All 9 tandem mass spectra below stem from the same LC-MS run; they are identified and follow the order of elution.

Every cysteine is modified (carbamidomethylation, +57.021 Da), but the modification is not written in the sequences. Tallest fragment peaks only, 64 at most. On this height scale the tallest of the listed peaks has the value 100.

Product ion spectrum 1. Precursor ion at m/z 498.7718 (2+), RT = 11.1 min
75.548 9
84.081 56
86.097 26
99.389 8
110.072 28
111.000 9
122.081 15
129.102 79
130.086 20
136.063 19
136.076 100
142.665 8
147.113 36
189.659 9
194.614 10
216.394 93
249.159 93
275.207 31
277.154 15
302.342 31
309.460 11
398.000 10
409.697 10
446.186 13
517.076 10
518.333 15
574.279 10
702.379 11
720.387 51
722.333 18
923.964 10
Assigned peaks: 84.081 Imm-K-NH3, 86.097 Imm-L/I, 129.102 y1-H2O+, 130.086 y1-NH3+, 136.076 Imm-Y, 147.113 y1+, 249.159 a2+, 275.207 y2+, 277.154 b2+, 446.186 SDKD internal, 518.333 y4+, 702.379 y6-H2O+, 720.387 y6+, 722.333 b6+
Top hit: YLSDKDKK, very strong, 99%

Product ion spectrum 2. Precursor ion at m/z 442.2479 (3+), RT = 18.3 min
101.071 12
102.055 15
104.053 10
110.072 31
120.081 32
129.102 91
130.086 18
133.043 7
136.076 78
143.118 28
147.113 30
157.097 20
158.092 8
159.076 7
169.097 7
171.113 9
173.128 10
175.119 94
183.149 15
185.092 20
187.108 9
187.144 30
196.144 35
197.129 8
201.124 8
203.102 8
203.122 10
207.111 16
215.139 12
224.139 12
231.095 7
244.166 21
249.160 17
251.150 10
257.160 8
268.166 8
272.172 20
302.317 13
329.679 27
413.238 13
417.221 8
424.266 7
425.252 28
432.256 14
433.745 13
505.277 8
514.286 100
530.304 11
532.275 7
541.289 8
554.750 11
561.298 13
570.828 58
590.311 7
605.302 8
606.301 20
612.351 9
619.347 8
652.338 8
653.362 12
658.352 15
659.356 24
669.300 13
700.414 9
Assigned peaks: 157.097 a2+, 158.092 y1-NH3+, 175.119 y1+, 185.092 b2+, 257.160 y2-NH3+, 268.166 PIG internal, 413.238 y12+++, 433.745 y8-NH3++, 505.277 y10-H2O++, 514.286 y10++, 570.828 y11++
Top hit: SPIGSPSRPTAVR, strong, 90%

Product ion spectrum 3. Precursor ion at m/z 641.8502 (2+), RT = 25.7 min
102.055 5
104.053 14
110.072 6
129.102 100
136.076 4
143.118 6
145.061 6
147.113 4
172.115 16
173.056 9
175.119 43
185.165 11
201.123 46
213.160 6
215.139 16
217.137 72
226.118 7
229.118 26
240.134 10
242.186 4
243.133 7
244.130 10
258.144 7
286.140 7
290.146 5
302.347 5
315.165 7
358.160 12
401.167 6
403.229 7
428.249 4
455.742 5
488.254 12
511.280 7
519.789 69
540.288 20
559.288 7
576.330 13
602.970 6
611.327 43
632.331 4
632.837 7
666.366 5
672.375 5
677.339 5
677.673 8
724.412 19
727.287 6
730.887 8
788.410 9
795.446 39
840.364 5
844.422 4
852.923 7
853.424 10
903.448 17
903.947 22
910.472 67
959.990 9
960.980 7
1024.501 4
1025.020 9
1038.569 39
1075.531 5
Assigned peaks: 104.053 Imm-M, 110.072 Imm-H, 175.119 y1+, 201.123 LD-CO internal, 217.137 a2+, 229.118 LD internal, 242.186 IK internal, 244.130 KD internal, 290.146 y2+, 315.165 KDA internal, 403.229 y3+, 428.249 IKDA internal, 455.742 y8++, 488.254 b4+, 511.280 y9-NH3++, 519.789 y9++, 540.288 y4+, 559.288 b5+, 576.330 y10++, 611.327 y5+, 672.375 b6+, 724.412 y6+, 795.446 y7+, 910.472 y8+, 1038.569 y9+
Top hit: MIKDAIAHLDR, very strong, 99%

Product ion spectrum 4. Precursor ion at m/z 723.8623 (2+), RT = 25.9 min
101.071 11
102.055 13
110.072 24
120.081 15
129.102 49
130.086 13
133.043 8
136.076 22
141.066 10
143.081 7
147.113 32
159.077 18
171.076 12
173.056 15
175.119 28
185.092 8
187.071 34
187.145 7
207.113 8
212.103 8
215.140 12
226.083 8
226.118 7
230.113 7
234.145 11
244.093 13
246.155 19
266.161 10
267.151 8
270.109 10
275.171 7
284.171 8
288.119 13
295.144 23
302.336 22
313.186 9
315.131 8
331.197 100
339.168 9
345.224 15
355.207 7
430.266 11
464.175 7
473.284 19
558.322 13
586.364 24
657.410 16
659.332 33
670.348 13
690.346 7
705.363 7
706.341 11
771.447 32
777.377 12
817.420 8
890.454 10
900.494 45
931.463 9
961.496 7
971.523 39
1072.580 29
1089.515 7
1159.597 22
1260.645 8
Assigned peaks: 101.071 Imm-Q, 102.055 Imm-E, 159.077 a2+, 175.119 y1+, 187.071 b2+, 246.155 y2+, 270.109 b3-H2O+, 288.119 b3+, 313.186 ALQ internal, 315.131 AEN internal, 345.224 y3+, 473.284 y4+, 586.364 y5+, 657.410 y6+, 771.447 y7+, 900.494 y8+, 971.523 y9+, 1072.580 y10+, 1159.597 y11+, 1260.645 y12+
Top hit: GETSTAENALQVAR, very strong, 99%

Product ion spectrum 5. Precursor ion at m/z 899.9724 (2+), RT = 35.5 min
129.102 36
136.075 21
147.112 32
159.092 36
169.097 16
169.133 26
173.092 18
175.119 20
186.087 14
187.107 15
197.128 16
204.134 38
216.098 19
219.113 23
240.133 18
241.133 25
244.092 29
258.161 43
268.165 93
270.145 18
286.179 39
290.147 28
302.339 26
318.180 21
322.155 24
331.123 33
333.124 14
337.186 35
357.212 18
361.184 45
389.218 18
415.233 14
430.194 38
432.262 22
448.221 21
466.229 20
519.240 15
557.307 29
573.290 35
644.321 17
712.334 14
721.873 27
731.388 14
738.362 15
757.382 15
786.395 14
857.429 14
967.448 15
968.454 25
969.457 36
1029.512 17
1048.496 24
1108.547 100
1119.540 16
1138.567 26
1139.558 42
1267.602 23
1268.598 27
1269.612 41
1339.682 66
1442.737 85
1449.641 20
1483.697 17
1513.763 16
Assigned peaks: 129.102 y1-H2O+, 147.112 y1+, 219.113 b2+, 318.180 b3+, 389.218 b4+, 557.307 b6+, 573.290 y5+, 644.321 y6+, 786.395 y8+, 857.429 y9+, 1029.512 y11+, 1339.682 y15+
Top hit: FAVAAPAAATAAAAAPEEAK, very strong, 98%

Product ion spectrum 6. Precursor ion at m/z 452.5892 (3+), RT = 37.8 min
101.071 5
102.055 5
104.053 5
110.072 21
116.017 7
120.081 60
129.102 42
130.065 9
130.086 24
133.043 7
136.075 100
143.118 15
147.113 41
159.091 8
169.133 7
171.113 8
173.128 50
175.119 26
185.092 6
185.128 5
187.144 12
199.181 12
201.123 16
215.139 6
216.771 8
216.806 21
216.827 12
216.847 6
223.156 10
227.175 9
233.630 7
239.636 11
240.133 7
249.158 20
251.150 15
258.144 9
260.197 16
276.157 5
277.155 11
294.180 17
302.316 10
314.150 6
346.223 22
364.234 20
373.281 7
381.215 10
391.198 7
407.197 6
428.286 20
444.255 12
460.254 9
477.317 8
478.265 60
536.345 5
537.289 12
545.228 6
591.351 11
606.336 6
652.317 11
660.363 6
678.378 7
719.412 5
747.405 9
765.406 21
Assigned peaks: 120.081 Imm-F, 129.102 y1-H2O+, 130.086 y1-NH3+, 136.075 Imm-Y, 147.113 y1+, 173.128 SL-CO internal, 185.092 PS internal, 201.123 SL internal, 239.636 y4++, 277.155 y2-NH3+, 294.180 y2+, 381.215 y3+, 428.286 b4+, 460.254 y4-H2O+, 478.265 y4+, 591.351 b5+, 678.378 b6+, 747.405 b7-H2O+, 765.406 b7+
Top hit: KVSLYSSLPSFK, very strong, 99%

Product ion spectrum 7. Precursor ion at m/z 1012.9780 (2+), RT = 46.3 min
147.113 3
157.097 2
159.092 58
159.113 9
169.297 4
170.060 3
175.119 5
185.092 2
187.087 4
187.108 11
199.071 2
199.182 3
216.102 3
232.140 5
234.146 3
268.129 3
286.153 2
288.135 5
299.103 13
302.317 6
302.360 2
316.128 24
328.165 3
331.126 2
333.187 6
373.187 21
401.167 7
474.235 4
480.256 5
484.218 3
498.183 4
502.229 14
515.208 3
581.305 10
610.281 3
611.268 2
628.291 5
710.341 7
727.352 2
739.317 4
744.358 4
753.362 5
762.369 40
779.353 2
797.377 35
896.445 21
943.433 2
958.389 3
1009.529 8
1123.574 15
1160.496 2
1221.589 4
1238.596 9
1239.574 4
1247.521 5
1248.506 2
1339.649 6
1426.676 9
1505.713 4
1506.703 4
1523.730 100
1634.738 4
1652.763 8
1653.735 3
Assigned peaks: 157.097 PS-CO internal, 159.092 Imm-W, 159.113 a2+, 175.119 y1+, 185.092 PS internal, 187.108 b2+, 232.140 y2+, 286.153 VW internal, 288.135 WE-CO internal, 316.128 WE internal, 331.126 TDN internal, 333.187 y3+, 373.187 b3+, 401.167 PSTD internal, 474.235 a4+, 480.256 y4+, 484.218 b4-H2O+, 502.229 b4+, 515.208 PSTDN internal, 581.305 y5+, 628.291 PSTDNL internal, 710.341 y6+, 753.362 y14-H2O++, 762.369 y14++, 797.377 y7+, 896.445 y8+, 1009.529 y9+, 1123.574 y10+, 1238.596 y11+, 1339.649 y12+, 1426.676 y13+, 1505.713 y14-H2O+, 1506.703 y14-NH3+, 1523.730 y14+, 1652.763 y15+
Top hit: SVWEPSTDNLVSETFTGR, very strong, 99%

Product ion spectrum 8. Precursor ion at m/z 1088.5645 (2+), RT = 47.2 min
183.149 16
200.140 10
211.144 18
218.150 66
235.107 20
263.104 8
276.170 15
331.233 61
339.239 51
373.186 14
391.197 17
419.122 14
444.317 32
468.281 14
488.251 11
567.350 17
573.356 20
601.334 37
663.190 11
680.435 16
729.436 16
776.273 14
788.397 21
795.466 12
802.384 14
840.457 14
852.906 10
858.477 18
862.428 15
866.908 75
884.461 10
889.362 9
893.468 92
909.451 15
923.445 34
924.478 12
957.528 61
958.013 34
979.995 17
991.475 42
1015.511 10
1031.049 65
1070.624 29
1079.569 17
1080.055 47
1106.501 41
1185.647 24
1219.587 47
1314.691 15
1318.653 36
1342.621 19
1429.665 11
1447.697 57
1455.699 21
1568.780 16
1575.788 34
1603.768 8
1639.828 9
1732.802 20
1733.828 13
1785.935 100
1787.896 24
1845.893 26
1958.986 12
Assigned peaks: 183.149 PI-CO internal, 200.140 y2-H2O+, 211.144 PI internal, 218.150 y2+, 235.107 a2+, 263.104 b2+, 276.170 FK internal, 331.233 y3+, 339.239 KPI internal, 373.186 b3-H2O+, 391.197 b3+, 419.122 ECE internal, 444.317 y4+, 468.281 PIKE internal, 488.251 b4+, 567.350 PIKEV internal, 573.356 y5+, 601.334 b5+, 680.435 PIKEVI internal, 729.436 b6+, 788.397 y13++, 802.384 b13++, 840.457 b7-H2O+, 858.477 b7+, 862.428 y7+, 866.908 b14++, 884.461 y15-H2O++, 893.468 y15++, 923.445 b15++, 979.995 b16++, 991.475 y8+, 1015.511 b17++, 1031.049 y17++, 1070.624 b9+, 1079.569 precursor-H2O++, 1080.055 precursor-NH3++, 1106.501 y9+, 1185.647 b10+, 1219.587 y10+, 1314.691 b11+, 1318.653 y11+, 1447.697 y12+, 1575.788 y13+, 1603.768 b13+, 1732.802 b14+, 1785.935 y15+, 1845.893 b15+, 1958.986 b16+
Top hit: DFKPIKEVIDECEEIIAK, very strong, 99%

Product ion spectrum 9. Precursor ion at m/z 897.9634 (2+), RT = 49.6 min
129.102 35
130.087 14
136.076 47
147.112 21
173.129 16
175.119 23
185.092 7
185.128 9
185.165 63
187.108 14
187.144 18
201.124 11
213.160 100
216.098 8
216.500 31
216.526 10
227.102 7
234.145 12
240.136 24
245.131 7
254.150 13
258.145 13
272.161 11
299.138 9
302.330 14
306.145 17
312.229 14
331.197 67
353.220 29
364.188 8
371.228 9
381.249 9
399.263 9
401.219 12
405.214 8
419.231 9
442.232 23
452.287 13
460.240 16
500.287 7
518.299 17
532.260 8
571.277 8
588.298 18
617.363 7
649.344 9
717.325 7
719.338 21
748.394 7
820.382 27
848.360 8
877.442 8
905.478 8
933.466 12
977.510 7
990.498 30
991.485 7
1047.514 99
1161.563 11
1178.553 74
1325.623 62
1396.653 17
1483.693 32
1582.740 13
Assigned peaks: 129.102 y1-H2O+, 130.087 y1-NH3+, 147.112 y1+, 185.092 PS internal, 185.165 a2+, 187.108 VS internal, 213.160 b2+, 227.102 EP internal, 234.145 y2+, 240.136 VSA-H2O internal, 254.150 GLT-H2O internal, 258.145 VSA internal, 272.161 GLT internal, 306.145 SAF internal, 312.229 b3+, 331.197 y3+, 381.249 b4-H2O+, 399.263 b4+, 405.214 VSAF internal, 442.232 y4-H2O+, 452.287 b5-H2O+, 460.240 y4+, 571.277 y5-NH3+, 588.298 y5+, 617.363 b6+, 719.338 y6+, 748.394 b7+, 820.382 y7+, 933.466 y8+, 990.498 y9+, 1047.514 y10+, 1178.553 y11+, 1325.623 y12+, 1396.653 y13+, 1483.693 y14+, 1582.740 y15+
Top hit: LVVSAFMGGLTMQEPSK, very strong, 99%

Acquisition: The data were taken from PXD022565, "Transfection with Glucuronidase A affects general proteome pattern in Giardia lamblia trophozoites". Sample from Giardia duodenalis assemblage B. Sample details: strain: WBC6; material: trophozoites; genotype: wild type (untransfected); medium: modified TYI-S-33. Protein cleavage by trypsin. The fragmentation method was HCD, and the measurements were made on Q Exactive HF.